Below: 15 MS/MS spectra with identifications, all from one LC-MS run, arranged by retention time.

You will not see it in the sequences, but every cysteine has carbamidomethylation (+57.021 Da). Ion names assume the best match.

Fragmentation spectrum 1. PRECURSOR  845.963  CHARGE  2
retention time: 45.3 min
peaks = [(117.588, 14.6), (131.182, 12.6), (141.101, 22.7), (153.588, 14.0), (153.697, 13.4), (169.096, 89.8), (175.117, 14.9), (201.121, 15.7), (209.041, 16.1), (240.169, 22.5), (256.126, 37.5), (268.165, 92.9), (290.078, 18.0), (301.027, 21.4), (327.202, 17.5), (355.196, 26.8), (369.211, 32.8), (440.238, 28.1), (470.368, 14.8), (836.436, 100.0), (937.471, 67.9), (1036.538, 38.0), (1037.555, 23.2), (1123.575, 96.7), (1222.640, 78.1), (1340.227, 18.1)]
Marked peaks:
mz,ion
175.117,y(1)
440.238,y(3)
836.436,y(7)
937.471,y(8)
1036.538,y(9)
1123.575,y(10)
1222.640,y(11)
201.121,b(2)
369.211,b(4)
141.101,int. PA-CO
169.096,int. PA
256.126,int. SPA
268.165,int. PAV
355.196,int. SPAV
Matches:
1. LSPAVVSVTPGLEHQR selected as M+1 | 99%
Modifications: none; Explained intensity: 78%; Protein match: Leucine--tRNA ligase (leuS, A0A0K2GJ43); Neutral mass: 1689.911 Da (M+1 peak)

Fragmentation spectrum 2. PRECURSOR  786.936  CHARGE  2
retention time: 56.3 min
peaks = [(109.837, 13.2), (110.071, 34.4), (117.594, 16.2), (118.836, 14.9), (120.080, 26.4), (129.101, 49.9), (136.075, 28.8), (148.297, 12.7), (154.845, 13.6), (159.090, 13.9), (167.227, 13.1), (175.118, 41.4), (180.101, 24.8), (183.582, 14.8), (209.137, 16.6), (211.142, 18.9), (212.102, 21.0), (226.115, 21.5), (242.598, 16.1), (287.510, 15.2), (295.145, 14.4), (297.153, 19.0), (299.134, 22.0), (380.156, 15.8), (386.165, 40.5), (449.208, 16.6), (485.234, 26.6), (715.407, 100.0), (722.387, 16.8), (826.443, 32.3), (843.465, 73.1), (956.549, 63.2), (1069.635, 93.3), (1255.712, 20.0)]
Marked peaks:
mz,ion
175.118,y(1)
715.407,y(7)
843.465,y(8)
956.549,y(9)
1069.635,y(10)
826.443,y(8)-NH3
299.134,b(3)-H2O
386.165,b(4)-H2O
485.234,b(5)-H2O
211.142,int. PL
Matches:
1. STQSVLIQPLTGATR selected as M+1 | 90%
Modifications: none; Explained intensity: 52%; Protein match: Photosynthesis system II assembly factor Ycf48/Hcf136-like domain-containing protein (NITMOv2_1373, A0A0K2GA26); Neutral mass: 1571.857 Da (M+1 peak)

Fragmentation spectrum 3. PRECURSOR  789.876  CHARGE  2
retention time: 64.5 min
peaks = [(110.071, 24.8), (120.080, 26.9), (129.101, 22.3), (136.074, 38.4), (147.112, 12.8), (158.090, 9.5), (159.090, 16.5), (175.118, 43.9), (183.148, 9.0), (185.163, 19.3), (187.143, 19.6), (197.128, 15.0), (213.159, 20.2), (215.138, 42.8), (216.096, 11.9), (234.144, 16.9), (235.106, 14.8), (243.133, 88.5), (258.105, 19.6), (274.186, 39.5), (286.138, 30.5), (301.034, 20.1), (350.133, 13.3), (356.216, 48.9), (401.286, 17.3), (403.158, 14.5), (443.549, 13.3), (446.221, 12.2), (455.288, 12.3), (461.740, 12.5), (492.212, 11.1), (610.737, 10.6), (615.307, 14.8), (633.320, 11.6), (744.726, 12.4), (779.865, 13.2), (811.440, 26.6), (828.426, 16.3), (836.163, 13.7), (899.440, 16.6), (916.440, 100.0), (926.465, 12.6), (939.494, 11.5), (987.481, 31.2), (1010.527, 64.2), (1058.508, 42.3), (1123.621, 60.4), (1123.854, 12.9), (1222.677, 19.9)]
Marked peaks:
mz,ion
175.118,y(1)
633.320,y(5)
916.440,y(7)
987.481,y(8)
1058.508,y(9)
286.138,b(3)
158.090,y(1)-NH3
258.105,int. ADA
350.133,int. DAY
136.074,imm Y
159.090,imm W
Matches:
1. VADAYAAPWGQCLR selected as M+1 | 90%
Modifications: only the fixed ones; Explained intensity: 30%; Protein match: Probable replication restart protein PriA (priA, A0A0K2G6Q3); Neutral mass: 1577.737 Da (M+1 peak)

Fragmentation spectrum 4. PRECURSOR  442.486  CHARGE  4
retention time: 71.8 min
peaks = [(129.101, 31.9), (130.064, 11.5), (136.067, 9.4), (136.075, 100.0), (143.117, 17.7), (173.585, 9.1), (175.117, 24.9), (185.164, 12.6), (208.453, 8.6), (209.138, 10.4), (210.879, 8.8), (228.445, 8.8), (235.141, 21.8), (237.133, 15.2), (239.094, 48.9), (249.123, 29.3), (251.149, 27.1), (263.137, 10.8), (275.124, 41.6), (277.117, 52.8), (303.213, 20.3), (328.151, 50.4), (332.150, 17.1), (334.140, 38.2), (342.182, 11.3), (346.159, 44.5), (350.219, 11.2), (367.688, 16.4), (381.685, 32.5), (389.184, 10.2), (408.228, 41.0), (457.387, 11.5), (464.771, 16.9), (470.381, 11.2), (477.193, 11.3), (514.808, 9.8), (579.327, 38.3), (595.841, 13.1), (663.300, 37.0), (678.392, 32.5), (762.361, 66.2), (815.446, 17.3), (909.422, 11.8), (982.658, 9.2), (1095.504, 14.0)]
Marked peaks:
mz,ion
175.117,y(1)
303.213,y(2)
579.327,y(4)
678.392,y(5)
815.446,y(6)
408.228,y(6)++
464.771,y(7)++
595.841,y(9)++
277.117,b(2)
477.193,b(4)
249.123,a(2)
350.219,int. VLH
136.075,imm Y
Matches:
1. FEEAVYVLHVFEKR selected as M+1 | 99%
Modifications: none; Explained intensity: 37%; Protein match: Phage-related protein (NITMOv2_4365, A0A0K2GIH4); Neutral mass: 1765.915 Da (M+1 peak)

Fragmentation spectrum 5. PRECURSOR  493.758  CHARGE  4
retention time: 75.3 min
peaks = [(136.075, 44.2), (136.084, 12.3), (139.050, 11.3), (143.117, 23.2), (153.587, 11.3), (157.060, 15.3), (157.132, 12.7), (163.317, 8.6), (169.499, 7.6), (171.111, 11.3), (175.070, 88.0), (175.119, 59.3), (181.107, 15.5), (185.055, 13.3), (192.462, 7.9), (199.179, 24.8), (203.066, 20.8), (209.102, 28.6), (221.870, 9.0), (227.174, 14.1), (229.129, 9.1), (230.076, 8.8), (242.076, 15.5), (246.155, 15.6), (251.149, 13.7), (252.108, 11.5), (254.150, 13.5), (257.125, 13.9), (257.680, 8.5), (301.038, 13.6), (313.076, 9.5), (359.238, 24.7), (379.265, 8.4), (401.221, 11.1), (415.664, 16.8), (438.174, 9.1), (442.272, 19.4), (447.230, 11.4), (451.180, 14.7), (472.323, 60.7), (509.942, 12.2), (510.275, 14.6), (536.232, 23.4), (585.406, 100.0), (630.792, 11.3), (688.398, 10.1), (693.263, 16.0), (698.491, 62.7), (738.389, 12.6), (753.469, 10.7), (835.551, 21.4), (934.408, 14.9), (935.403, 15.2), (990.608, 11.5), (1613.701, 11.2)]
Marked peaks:
mz,ion
175.119,y(1)
246.155,y(2)
359.238,y(3)
472.323,y(4)
585.406,y(5)
698.491,y(6)
835.551,y(7)
509.942,y(12)+++
203.066,b(2)
229.129,y(2)-NH3
185.055,b(2)-H2O
242.076,b(3)-H2O
175.070,a(2)
143.117,int. GL-CO
171.111,int. GL
181.107,int. AH-CO
199.179,int. LI-CO
209.102,int. AH
227.174,int. LI
230.076,int. ND
251.149,int. HL
252.108,int. HN
438.174,int. AHND
136.075,imm Y
510.275,y(12)+++ M+1
Matches:
1. DSGLAHNDYYHLILLAR selected as M+1 | 98%
Modifications: none; Explained intensity: 66%; Protein match: DNA polymerase III subunit alpha (dnaE, A0A0K2GC83); Neutral mass: 1971.003 Da (M+1 peak)

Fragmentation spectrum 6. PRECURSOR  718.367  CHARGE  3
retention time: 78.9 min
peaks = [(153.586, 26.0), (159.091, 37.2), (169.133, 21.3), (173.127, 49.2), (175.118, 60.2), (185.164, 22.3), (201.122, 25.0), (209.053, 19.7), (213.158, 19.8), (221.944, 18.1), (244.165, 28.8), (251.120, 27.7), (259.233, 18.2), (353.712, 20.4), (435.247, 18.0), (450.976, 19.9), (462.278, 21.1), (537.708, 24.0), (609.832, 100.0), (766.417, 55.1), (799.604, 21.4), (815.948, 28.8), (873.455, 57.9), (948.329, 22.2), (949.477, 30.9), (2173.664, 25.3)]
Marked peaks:
mz,ion
175.118,y(1)
949.477,y(8)
609.832,y(10)++
766.417,y(13)++
815.948,y(14)++
873.455,y(15)++
Matches:
1. GAMFDVVVDLRPQSPTYTR selected as M+1 | 90%
Modifications: none; Explained intensity: 41%; Protein match: dTDP-4-dehydrorhamnose 3,5-epimerase (rmlC, A0A0K2GFQ8); Neutral mass: 2152.079 Da (M+1 peak)

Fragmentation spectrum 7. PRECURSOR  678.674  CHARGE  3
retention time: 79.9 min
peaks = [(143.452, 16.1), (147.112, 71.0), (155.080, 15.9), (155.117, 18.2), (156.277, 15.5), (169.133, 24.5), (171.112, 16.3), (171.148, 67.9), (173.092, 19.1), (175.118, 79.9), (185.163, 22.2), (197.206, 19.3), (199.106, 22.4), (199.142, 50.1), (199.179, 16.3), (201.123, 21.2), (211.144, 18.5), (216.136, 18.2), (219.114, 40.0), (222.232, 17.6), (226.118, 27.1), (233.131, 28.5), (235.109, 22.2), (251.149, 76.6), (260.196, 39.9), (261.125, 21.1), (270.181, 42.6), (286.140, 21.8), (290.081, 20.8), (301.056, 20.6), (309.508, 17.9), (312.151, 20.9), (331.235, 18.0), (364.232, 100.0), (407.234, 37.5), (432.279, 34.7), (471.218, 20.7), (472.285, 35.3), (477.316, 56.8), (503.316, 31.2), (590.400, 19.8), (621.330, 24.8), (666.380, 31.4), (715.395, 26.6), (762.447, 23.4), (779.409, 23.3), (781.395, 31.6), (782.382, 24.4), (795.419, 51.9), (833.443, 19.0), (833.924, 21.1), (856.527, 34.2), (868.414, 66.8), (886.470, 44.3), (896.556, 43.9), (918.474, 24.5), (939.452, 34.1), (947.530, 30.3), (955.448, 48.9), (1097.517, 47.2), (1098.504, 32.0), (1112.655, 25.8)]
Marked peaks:
mz,ion
147.112,y(1)
260.196,y(2)
331.235,y(3)
432.279,y(4)
503.316,y(5)
666.380,y(6)
795.419,y(7)
955.448,y(8)
251.149,b(2)
364.232,b(3)
477.316,b(4)
590.400,b(5)
762.447,b(7)
947.530,b(9)
286.140,int. IGD
Matches:
1. LHLIIGDANMCEYATALK selected as M+1 | 99%
Modifications: only the fixed ones; Explained intensity: 33%; Protein match: Pup deamidase/depupylase (dop, A0A0K2G8D5); Neutral mass: 2033.000 Da (M+1 peak)

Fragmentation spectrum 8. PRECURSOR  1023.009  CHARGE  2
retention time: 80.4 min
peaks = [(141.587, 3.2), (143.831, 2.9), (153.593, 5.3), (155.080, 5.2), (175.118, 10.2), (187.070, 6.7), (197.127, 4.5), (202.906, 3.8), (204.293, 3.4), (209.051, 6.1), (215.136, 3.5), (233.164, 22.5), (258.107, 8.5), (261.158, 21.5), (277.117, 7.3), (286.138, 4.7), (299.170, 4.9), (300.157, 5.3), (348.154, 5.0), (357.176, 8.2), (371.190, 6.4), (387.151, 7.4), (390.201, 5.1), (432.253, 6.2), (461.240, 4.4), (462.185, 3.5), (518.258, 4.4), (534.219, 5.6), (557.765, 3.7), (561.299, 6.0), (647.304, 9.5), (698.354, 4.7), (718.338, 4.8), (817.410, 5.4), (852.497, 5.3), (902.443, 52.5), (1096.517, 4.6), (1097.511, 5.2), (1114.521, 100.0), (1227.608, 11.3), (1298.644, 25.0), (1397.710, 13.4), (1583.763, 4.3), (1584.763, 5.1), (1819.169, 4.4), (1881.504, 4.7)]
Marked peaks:
mz,ion
175.118,y(1)
432.253,y(4)
561.299,y(5)
698.354,y(6)
902.443,y(8)
1114.521,y(10)
557.765,y(10)++
1227.608,y(11)
1298.644,y(12)
1397.710,y(13)
1583.763,y(15)
261.158,b(2)
390.201,b(3)
461.240,b(4)
518.258,b(5)
647.304,b(6)
817.410,b(8)
1096.517,y(10)-H2O
233.164,a(2)
187.070,int. GE
258.107,int. EAG
277.117,int. FE
286.138,int. GEV
300.157,int. EVA
348.154,int. FEA
357.176,int. AGEV
387.151,int. EAGE
1097.511,y(10)-H2O M+1
1584.763,y(15) M+1
Matches:
1. LFEAGEVAIPDGFHELGSR selected as M+1 | 99%
Modifications: none; Explained intensity: 83%; Protein match: phenylalanine--tRNA ligase (pheT, A0A0K2G731); Neutral mass: 2044.003 Da (M+1 peak)

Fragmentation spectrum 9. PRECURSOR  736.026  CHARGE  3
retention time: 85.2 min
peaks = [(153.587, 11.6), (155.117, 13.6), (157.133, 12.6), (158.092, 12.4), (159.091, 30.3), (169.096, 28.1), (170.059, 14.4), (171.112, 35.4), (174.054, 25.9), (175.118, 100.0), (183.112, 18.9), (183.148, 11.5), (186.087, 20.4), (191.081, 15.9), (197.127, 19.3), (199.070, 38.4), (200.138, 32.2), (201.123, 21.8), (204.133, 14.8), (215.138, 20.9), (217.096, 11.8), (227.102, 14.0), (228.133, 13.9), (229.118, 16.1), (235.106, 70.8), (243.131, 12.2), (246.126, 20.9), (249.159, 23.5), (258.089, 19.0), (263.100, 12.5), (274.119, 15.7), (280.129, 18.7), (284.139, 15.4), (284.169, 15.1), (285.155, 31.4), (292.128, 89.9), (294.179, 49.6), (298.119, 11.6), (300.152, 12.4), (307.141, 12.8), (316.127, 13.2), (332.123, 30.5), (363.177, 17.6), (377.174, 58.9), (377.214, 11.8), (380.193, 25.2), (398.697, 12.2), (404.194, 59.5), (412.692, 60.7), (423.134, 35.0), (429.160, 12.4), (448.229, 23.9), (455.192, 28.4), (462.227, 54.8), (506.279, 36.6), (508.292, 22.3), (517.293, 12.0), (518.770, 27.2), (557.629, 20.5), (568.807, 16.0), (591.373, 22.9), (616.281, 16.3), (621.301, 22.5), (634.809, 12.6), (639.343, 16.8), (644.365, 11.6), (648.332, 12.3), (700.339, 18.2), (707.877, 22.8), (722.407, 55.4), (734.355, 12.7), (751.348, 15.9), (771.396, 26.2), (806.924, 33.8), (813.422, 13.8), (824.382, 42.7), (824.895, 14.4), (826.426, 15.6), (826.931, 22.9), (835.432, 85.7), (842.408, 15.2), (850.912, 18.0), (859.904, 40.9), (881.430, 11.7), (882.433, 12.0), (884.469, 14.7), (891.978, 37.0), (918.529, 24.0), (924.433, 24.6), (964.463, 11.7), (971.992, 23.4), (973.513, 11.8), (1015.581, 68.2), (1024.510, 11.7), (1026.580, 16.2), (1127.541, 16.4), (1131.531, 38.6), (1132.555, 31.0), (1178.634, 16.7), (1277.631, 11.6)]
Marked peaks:
mz,ion
175.118,y(1)
591.373,y(4)
639.343,y(10)++
707.877,y(11)++
806.924,y(13)++
835.432,y(14)++
891.978,y(15)++
971.992,y(16)++
648.332,y(16)+++
263.100,b(2)
423.134,b(3)
158.092,y(1)-NH3
826.426,y(14)-H2O++
826.931,y(14)-NH3++
235.106,a(2)
Matches:
1. DFCLGPTHEEVITDLFRR selected as M+1 | 90%
Modifications: only the fixed ones; Explained intensity: 21%; Protein match: Proline--tRNA ligase (proS, A0A0K2GAC6); Neutral mass: 2205.056 Da (M+1 peak)

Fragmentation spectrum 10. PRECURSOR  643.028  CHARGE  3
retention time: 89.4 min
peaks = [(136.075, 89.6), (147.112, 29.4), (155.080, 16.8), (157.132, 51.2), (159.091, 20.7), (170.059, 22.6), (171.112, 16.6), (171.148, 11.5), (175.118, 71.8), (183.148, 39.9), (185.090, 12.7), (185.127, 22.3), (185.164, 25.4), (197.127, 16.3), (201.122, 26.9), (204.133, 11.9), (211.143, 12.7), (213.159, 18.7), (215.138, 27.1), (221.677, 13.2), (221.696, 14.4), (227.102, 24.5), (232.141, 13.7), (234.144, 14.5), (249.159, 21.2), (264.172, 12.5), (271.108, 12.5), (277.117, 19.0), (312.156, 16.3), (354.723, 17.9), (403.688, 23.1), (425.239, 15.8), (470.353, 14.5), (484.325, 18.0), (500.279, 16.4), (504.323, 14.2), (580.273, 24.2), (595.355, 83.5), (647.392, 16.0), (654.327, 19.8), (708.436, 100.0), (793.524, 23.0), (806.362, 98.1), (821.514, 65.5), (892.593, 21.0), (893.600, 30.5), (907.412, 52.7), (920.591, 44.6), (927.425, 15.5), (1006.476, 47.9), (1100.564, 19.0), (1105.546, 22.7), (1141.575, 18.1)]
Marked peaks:
mz,ion
175.118,y(1)
580.273,y(4)
806.362,y(6)
403.688,y(6)++
907.412,y(7)
1006.476,y(8)
1105.546,y(9)
595.355,b(5)
708.436,b(6)
354.723,b(6)++
821.514,b(7)
920.591,b(8)
793.524,a(7)
892.593,a(8)
183.148,int. IP-CO
185.164,int. IV-CO
201.122,int. VT
211.143,int. IP
213.159,int. IV
227.102,int. PE
277.117,int. EF
893.600,a(8) M+1
Matches:
1. RIPLDLIVVTPEEFER selected as M+1 | 99%
Modifications: none; Explained intensity: 58%; Protein match: DNA polymerase, beta-like region (NITMOv2_1891, A0A0K2GBG3); Neutral mass: 1926.062 Da (M+1 peak)

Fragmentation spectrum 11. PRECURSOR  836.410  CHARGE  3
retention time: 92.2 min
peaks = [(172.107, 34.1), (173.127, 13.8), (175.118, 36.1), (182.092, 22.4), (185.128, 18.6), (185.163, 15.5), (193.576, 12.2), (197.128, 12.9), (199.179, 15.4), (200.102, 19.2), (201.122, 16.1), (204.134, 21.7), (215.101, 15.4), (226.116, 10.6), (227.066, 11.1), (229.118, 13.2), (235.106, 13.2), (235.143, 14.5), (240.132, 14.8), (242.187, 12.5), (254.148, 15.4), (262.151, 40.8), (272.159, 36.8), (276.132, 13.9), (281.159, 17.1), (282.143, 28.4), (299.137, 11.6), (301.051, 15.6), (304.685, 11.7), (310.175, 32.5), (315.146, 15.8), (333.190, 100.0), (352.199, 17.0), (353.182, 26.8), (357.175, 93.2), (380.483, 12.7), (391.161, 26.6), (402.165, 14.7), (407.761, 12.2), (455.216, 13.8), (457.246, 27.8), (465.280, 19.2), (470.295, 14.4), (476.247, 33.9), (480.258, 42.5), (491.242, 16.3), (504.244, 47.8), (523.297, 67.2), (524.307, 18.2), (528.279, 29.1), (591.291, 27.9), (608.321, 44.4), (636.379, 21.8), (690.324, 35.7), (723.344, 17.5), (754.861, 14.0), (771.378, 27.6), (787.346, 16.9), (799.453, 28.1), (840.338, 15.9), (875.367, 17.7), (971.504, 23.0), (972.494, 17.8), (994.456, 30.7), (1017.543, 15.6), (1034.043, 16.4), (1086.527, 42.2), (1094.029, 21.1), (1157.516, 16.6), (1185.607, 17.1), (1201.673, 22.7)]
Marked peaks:
mz,ion
310.175,y(2)
457.246,y(3)
528.279,y(4)
771.378,y(6)
971.504,y(8)
1086.527,y(9)
1185.607,y(10)
200.102,b(2)
182.092,b(2)-H2O
281.159,b(3)-H2O
282.143,b(3)-NH3
352.199,b(4)-H2O
353.182,b(4)-NH3
465.280,b(5)-H2O
172.107,a(2)
315.146,int. GWA
Matches:
1. QAVALKPDN(+0.98)GYYVDSLGWAFYK selected as M+1 | 90%
Modifications: deamidation on N9; Explained intensity: 23%; Protein match: Uncharacterized protein (NITMOv2_3773, A0A0K2GH35); Neutral mass: 2506.208 Da (M+1 peak)

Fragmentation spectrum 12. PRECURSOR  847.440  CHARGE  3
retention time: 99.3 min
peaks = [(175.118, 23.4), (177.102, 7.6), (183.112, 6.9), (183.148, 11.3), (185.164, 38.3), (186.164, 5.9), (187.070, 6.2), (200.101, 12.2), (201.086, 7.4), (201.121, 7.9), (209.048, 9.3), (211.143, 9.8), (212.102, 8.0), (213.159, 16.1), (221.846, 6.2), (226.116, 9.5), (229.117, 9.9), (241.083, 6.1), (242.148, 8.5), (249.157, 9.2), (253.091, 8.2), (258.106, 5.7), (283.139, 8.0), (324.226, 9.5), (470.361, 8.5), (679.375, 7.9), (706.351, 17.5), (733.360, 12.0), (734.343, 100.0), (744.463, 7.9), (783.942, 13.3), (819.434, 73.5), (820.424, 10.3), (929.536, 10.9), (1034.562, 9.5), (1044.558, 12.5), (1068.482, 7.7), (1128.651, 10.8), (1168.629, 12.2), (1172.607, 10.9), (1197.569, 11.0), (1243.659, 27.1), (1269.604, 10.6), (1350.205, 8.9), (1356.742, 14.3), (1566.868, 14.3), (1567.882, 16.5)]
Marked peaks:
mz,ion
175.118,y(1)
929.536,y(8)
1044.558,y(9)
1172.607,y(10)
1243.659,y(11)
1356.742,y(12)
1566.868,y(14)
783.942,y(14)++
213.159,b(2)
185.164,a(2)
324.226,int. PLL
1567.882,y(14) M+1
Matches:
1. VIWGSEWDPLLAQDDEGLLVKR selected as M+1 | 90%
Modifications: none; Explained intensity: 30%; Protein match: Pyruvate dehydrogenase E1 component (pdhA, A0A0K2GIK6); Neutral mass: 2539.298 Da (M+1 peak)

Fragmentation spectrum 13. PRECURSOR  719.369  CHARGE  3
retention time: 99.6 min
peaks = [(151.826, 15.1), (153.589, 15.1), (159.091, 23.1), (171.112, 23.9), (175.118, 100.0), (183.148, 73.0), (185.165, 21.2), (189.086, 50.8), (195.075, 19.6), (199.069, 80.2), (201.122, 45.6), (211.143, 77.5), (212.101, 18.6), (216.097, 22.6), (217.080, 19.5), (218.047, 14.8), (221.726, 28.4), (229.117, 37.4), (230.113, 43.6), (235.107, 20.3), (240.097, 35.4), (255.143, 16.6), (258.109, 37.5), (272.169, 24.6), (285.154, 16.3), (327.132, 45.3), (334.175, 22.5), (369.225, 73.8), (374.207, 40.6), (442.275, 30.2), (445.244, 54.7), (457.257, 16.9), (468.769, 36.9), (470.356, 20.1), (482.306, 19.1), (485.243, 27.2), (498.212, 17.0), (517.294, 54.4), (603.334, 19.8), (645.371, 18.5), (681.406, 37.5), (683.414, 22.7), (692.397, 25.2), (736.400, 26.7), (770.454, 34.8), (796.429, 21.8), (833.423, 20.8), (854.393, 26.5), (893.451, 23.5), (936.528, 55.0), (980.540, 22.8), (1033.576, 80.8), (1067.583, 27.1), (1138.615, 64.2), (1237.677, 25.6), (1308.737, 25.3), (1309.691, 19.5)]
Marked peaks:
mz,ion
681.406,y(6)
796.429,y(7)
980.540,y(9)
1067.583,y(10)
1138.615,y(11)
1237.677,y(12)
1308.737,y(13)
736.400,y(14)++
217.080,b(2)
199.069,b(2)-H2O
327.132,b(3)-H2O
189.086,a(2)
212.101,int. ASA-H2O
230.113,int. ASA
334.175,int. YAV
374.207,int. PLY
445.244,int. PLYA
Matches:
1. DTQEPLYAVASALDHQLGVK selected as M+1 | 90%
Modifications: none; Explained intensity: 32%; Protein match: Tn7-like transposition protein A (NITMOv2_4280, A0A0K2GJ44); Neutral mass: 2155.085 Da (M+1 peak)

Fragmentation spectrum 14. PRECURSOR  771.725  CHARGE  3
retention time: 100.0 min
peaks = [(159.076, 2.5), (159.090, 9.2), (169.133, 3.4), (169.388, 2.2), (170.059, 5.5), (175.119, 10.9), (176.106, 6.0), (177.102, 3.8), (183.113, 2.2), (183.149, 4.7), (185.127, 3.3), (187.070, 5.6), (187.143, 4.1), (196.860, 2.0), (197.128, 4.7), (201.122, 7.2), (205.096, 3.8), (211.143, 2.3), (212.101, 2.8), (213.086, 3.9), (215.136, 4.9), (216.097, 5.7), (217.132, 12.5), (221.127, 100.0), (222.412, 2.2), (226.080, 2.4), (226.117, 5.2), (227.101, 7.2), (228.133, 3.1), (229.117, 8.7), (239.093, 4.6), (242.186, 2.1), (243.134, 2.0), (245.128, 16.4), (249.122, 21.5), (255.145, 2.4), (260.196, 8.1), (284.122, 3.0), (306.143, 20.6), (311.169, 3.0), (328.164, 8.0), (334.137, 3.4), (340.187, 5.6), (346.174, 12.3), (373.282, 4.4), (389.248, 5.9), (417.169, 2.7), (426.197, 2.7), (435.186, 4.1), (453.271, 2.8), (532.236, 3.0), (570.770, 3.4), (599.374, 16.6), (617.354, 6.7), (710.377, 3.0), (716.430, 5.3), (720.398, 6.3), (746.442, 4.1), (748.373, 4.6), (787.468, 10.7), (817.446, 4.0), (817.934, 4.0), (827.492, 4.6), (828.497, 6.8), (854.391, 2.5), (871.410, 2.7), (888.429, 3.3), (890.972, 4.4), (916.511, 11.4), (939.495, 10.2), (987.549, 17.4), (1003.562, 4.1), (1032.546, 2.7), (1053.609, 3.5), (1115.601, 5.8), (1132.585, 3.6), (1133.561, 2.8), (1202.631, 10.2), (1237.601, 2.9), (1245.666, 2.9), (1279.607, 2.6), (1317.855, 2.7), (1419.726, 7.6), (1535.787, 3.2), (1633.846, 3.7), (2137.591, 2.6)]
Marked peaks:
mz,ion
260.196,y(2)
373.282,y(3)
187.143,y(3)++
599.374,y(5)
746.442,y(6)
1419.726,y(12)
710.377,y(12)++
1633.846,y(14)
817.446,y(14)++
890.972,y(15)++
939.495,y(16)++
249.122,b(2)
306.143,b(3)
435.186,b(4)
532.236,b(5)
242.186,y(2)-H2O
1115.601,y(9)-NH3
417.169,b(4)-H2O
221.127,a(2)
159.076,int. GE-CO
177.102,int. FG-CO
183.113,int. LS-H2O
187.070,int. GE
197.128,int. TL-H2O
201.122,int. LS
205.096,int. FG
215.136,int. TL
217.132,int. PF-CO
227.101,int. EP
243.134,int. EI
245.128,int. PF
284.122,int. GEP
328.164,int. PFT-H2O
334.137,int. FGE
340.187,int. PEI
346.174,int. PFT
453.271,int. PEIL
Matches:
1. TFGEPFTLSEAEKEFPEILK selected as M+1 | 99%
Modifications: none; Explained intensity: 59%; Protein match: PepSY domain-containing protein (NITMOv2_1615, A0A0K2GAZ8); Neutral mass: 2312.153 Da (M+1 peak)

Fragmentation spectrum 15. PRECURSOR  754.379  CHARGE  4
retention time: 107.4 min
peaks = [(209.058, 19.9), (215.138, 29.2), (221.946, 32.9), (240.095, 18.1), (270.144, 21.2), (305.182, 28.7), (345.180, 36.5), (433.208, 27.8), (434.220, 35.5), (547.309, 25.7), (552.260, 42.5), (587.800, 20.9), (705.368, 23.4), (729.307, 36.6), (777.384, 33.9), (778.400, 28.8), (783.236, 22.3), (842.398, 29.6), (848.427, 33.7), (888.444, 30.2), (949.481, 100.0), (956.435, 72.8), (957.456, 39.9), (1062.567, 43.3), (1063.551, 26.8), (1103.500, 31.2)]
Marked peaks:
mz,ion
305.182,y(3)
434.220,y(4)
547.309,y(5)
777.384,y(7)
848.427,y(8)
949.481,y(9)
1062.567,y(10)
729.307,b(7)
842.398,b(8)
956.435,b(9)
1103.500,b(10)
552.260,b(10)++
215.138,int. IT
433.208,int. FVAD
Matches:
1. ADGREEALNFVADYLSSLITATEIESAK selected as M+1 | 90%
Modifications: none; Explained intensity: 64%; Protein match: Uncharacterized protein (NITMOv2_0252, A0A0K2G6U1); Neutral mass: 3013.487 Da (M+1 peak)

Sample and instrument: Species of origin: Nitrospira moscoviensis. Proteins were cut into peptides with trypsin. The mass spectrometer was Q Exactive.